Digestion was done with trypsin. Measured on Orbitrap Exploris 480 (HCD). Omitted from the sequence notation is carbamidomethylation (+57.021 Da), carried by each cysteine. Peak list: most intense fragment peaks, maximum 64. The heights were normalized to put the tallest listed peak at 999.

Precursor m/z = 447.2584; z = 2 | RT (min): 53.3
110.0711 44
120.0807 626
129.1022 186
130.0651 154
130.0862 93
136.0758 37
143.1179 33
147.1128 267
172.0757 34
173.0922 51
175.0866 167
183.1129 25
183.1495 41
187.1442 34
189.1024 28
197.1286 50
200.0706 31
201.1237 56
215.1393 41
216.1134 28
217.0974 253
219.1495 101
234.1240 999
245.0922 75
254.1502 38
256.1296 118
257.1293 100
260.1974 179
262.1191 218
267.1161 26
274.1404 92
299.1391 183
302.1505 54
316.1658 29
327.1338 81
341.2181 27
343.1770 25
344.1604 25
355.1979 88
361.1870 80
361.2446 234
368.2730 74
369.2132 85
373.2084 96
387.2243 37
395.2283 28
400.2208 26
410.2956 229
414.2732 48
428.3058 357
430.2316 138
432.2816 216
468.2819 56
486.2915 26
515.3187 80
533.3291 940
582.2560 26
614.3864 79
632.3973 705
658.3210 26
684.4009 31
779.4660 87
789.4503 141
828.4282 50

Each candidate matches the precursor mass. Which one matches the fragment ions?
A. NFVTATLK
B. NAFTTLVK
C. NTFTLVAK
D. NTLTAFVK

Answer: A (NFVTATLK). Matched b and y ions per candidate: 9 for A, 2 for B, 2 for C and 3 for D.

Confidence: 0.99
Peak annotations:
120.08  imm(F)
129.10  y1-H2O
130.09  y1-NH3
147.11  y1
173.09  internal-TA
183.11  internal-VT-H2O
187.14  internal-TL-CO
197.13  internal-TL-H2O
201.12  internal-VT
215.14  internal-TL
234.12  a2
245.09  b2-NH3
256.13  internal-TAT-H2O
260.20  y2
262.12  b2
274.14  internal-TAT
343.18  b3-H2O
344.16  b3-NH3
361.19  b3
361.24  y3
373.21  internal-VTAT
387.22  internal-TATL
414.27  y4-H2O
432.28  y4
515.32  y5-H2O
533.33  y5
614.39  y6-H2O
632.40  y6
779.47  y7